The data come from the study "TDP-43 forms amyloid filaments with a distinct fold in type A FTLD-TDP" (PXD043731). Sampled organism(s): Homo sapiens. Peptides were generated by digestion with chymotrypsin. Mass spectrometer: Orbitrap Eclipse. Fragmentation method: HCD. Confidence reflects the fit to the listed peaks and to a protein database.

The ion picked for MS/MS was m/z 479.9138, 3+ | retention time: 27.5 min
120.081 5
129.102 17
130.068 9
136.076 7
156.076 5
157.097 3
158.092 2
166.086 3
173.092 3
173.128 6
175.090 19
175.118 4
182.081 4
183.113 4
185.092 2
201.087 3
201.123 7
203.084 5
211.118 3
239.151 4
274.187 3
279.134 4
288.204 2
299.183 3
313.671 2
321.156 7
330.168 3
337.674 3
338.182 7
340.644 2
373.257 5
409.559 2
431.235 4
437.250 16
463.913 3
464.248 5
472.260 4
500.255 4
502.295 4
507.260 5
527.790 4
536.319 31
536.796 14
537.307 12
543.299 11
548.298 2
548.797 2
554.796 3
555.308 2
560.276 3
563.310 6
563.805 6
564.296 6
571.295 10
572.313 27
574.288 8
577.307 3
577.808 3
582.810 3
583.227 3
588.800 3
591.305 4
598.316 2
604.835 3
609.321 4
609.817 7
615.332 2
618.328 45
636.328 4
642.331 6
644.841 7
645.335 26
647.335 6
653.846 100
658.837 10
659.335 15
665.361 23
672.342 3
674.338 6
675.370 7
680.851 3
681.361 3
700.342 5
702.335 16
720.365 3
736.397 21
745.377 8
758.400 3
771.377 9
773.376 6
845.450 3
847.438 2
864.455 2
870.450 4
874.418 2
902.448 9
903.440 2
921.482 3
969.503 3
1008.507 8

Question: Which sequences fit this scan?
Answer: MAARSGQAEVVRY [firm]

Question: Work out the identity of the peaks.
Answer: Imm-Y (136.076) | int(AE-CO) (173.092) | a(2) (175.090) | y(1) (182.081) | int(AE) (201.087) | b(2) (203.084) | int(AAR) (299.183) | y(2)-NH3 (321.156) | y(2) (338.182) | y(3) (437.250) | y(4) (536.319) | y(10)²⁺ (582.810) | y(11)-H2O²⁺ (609.321) | y(11)-NH3²⁺ (609.817) | y(11)²⁺ (618.328) | y(12)-H2O²⁺ (644.841) | y(12)-NH3²⁺ (645.335) | y(12)²⁺ (653.846) | y(5) (665.361) | a(7) (674.338) | b(7) (702.335) | y(6) (736.397) | a(8) (745.377) | b(8) (773.376) | y(7)-NH3 (847.438) | y(7) (864.455) | y(8) (921.482) | y(9) (1008.507)